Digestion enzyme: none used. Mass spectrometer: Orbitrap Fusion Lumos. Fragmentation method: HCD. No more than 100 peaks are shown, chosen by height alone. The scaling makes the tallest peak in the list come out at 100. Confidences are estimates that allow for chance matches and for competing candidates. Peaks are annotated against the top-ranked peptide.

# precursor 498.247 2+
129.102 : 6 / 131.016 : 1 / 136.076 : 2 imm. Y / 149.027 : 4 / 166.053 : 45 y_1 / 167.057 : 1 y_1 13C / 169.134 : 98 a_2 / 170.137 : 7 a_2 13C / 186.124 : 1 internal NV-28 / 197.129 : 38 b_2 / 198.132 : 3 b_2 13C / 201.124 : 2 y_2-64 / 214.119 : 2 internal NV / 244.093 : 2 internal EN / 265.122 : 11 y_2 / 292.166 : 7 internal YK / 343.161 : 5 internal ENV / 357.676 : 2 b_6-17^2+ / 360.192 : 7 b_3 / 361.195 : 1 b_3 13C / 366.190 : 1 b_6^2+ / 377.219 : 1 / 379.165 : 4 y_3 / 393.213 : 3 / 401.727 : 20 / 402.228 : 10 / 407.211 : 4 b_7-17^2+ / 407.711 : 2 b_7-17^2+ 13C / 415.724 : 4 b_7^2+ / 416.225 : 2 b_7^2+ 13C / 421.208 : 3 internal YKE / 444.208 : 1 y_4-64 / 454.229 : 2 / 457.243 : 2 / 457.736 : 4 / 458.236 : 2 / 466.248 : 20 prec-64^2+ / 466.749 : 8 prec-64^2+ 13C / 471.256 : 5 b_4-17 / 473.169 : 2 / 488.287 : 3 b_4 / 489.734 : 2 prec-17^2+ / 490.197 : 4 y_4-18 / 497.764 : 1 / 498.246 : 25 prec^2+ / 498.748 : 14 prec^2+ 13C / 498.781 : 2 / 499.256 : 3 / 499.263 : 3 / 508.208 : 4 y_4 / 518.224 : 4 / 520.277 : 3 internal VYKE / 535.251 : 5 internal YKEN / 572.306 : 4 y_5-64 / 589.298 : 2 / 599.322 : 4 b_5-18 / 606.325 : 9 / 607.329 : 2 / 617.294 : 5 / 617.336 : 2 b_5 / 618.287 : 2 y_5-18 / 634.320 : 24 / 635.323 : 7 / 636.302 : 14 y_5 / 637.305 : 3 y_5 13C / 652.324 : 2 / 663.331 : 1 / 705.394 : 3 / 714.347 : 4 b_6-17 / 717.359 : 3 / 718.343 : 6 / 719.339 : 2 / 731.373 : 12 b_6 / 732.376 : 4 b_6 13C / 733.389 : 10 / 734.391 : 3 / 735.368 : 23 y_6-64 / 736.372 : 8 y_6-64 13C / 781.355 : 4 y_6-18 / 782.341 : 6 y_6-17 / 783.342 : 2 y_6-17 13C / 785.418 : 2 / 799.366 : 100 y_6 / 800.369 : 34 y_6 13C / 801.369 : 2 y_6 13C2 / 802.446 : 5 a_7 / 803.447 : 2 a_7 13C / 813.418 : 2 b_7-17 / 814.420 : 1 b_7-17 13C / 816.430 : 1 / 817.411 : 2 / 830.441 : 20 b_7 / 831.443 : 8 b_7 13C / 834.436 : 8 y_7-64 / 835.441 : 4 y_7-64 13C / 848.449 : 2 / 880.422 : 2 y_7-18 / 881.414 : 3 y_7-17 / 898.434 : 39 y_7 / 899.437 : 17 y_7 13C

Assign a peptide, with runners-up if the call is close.
PVYKENVM[Oxidation] - firm, 99%

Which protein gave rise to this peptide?
UDP-glucuronosyltransferase 2B15 (UGT2B15, P54855), residues 437 to 444.

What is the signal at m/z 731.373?
m/z 731.373 is due to b_6, that is, the first 6 residues (PVYKEN), charge 1+.

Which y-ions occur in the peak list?
y1, y2, y3, y4, y5, y6 and y7.